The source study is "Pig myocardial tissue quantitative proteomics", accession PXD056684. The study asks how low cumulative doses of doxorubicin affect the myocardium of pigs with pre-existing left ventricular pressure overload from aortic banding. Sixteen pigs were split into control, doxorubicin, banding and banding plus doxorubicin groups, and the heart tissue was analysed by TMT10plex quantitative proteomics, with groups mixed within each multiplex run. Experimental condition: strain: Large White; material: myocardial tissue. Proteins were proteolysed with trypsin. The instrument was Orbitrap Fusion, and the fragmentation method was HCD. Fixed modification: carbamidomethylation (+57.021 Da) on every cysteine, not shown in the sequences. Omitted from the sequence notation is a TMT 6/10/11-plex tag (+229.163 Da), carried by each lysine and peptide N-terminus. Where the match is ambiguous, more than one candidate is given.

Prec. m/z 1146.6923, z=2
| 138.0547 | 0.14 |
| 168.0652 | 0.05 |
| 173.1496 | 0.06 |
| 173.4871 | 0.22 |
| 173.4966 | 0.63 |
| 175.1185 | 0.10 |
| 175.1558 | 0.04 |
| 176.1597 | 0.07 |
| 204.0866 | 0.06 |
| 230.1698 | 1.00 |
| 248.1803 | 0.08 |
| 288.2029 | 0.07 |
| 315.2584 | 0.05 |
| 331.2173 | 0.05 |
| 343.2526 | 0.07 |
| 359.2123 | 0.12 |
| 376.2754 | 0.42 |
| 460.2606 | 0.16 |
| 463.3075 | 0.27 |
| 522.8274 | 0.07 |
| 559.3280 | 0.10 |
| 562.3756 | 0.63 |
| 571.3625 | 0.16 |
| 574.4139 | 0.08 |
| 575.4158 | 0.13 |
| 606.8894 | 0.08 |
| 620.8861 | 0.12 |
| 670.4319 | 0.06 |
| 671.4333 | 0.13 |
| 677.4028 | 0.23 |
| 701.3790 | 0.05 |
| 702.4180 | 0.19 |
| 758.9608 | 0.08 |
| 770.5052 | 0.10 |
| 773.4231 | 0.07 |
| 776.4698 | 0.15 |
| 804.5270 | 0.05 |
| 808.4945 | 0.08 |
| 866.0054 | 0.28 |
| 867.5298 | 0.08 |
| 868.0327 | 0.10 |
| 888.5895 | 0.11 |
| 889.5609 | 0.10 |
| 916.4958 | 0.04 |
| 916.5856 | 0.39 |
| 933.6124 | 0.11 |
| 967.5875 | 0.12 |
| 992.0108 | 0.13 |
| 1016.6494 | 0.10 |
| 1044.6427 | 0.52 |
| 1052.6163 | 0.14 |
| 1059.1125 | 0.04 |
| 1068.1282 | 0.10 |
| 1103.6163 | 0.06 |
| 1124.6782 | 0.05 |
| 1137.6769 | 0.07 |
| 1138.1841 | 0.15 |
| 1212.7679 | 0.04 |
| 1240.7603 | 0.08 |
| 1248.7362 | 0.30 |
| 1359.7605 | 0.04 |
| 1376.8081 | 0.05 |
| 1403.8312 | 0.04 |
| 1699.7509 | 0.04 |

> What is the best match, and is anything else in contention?
* ETVKQPVYIVDVSK (prob. 0.99)

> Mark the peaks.
mz,ion
230.1698,tag ion
331.2173,a1+
359.2123,b1+
376.2754,y1+
460.2606,b2+
463.3075,y2+
559.3280,b3+
562.3756,y3+
620.8861,b7++
677.4028,y4+
702.4180,b8++
758.9608,b9++
776.4698,y5+
808.4945,b10++
866.0054,b11++
867.5298,y11++
868.0327,y11++ isotope
888.5895,a4+
889.5609,y6+
916.5856,b4+
967.5875,y13++
1016.6494,a5+
1044.6427,b5+
1052.6163,y7+
1124.6782,b6-NH3+
1137.6769,parent-H2O++
1138.1841,parent-NH3++
1212.7679,a7+
1240.7603,b7+
1248.7362,y9+
1359.7605,y10-NH3+
1376.8081,y10+
1403.8312,b8+

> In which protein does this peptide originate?
NADH dehydrogenase [ubiquinone] 1 alpha subcomplex subunit 9, mitochondrial (NDUFA9, A0A287AE88), residues 234 to 247; it is shared, with other genes numbering 12.